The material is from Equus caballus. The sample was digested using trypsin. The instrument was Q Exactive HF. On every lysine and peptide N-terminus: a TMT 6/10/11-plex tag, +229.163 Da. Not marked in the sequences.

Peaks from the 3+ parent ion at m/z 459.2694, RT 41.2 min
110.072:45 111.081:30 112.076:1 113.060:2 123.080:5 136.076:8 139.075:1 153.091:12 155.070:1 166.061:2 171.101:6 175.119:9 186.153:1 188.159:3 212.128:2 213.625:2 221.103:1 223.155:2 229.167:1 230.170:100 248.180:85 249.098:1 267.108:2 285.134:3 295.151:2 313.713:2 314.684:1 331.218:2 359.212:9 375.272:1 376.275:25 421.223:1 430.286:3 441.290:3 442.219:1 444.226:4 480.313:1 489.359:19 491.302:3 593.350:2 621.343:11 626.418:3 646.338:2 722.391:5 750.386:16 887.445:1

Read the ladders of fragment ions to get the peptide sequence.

The precursor appears at m/z 459.2694 with charge 3+; its neutral mass is 1374.786 Da.

From a start of water plus a proton (19.018), the y ions read from the C-terminal end:
y1 376.275: +357.257 = K(+229.16)
y2 489.359: +113.084 = L/I
y3 626.418: +137.059 = H
Whole peptide (MH+) minus the last y ion: 749.38 = a gap, left open

b series, read from the N-terminus, starting from a proton (1.007):
b1 359.212: +358.205 = E with the terminal +229.16
b3 621.343: +262.131 = a gap (could be V + Y, in either order)
b4 750.386: +129.043 = E
b5 887.445: +137.059 = H
Step from the final b ion to the whole peptide (MH+ - H2O): 470.34 = a gap (could be K(+229.16) + L/I, in either order)

These singly charged ions give only part of the sequence: E[gap 262.131]EHLK. L is written for L/I.

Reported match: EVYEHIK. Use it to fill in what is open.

VY accounts for the 262.131 gap (calc. 262.132).
Peptide mass: 1374.791 Da (calculated).

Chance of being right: 0.99
Peak assignments:
imm. H: 110.072
imm. Y: 136.076
cleaved tag: 230.170
y3(2+): 313.713
a1: 331.218
b1: 359.212
y1: 376.275
a2: 430.286
b5(2+): 444.226
y2: 489.359
a3: 593.350
b3: 621.343
y3: 626.418
a4: 722.391
b4: 750.386
b5: 887.445